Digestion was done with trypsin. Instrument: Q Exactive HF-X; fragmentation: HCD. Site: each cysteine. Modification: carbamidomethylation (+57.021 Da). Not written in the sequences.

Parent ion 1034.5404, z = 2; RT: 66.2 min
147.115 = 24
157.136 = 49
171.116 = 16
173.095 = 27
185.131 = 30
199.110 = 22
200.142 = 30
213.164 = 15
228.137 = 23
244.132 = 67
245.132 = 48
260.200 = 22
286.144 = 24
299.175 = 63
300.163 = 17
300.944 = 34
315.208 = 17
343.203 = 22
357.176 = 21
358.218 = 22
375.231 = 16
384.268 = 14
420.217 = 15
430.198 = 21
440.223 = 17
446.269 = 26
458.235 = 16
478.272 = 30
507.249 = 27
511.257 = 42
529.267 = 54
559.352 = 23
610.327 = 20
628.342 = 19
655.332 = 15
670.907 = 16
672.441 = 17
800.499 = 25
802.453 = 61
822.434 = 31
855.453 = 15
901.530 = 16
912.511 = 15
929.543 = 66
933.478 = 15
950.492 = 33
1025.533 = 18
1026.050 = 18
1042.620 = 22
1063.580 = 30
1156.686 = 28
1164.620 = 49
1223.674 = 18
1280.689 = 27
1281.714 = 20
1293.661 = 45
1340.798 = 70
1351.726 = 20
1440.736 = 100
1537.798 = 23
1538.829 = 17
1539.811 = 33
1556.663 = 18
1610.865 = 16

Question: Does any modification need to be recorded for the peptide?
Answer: Modifications to report: none.

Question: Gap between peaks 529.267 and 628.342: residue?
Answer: Subtraction gives 99.075, which matches the residue mass of valine (V) (99.068).

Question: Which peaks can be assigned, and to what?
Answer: 147.115 = y1 +K, 420.217 = y4 +SGE, 507.249 = y5 +S, 822.434 = y8 +TTL, 950.492 = y9 +Q, 1063.580 = y10 +I, 1164.620 = y11 +T, 1293.661 = y12 +E, 1440.736 = y13 +F, 1539.811 = y14 +V, 1610.865 = y15 +A, 173.095 = b2 +TA, 244.132 = b3 +A, 343.203 = b4 +V, 458.235 = b5 +D, 529.267 = b6 +A, 628.342 = b7 +V, 933.478 = y9-NH3, 440.223 = b5-H2O, 511.257 = b6-H2O, 610.327 = b7-H2O, 315.208 = a4, 1025.533 = precursor-H2O++, 286.144 = internal-AVD

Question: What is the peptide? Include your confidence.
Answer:
#1 TAAVDAVFETIQTTLSSGEK (99%)

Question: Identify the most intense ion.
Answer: m/z 1440.736 is assigned as y13, that is, the last 13 residues (FETIQTTLSSGEK), charge 1+.

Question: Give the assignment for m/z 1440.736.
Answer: mz=1440.736; ion=y13; description=the last 13 residues (FETIQTTLSSGEK), charge 1+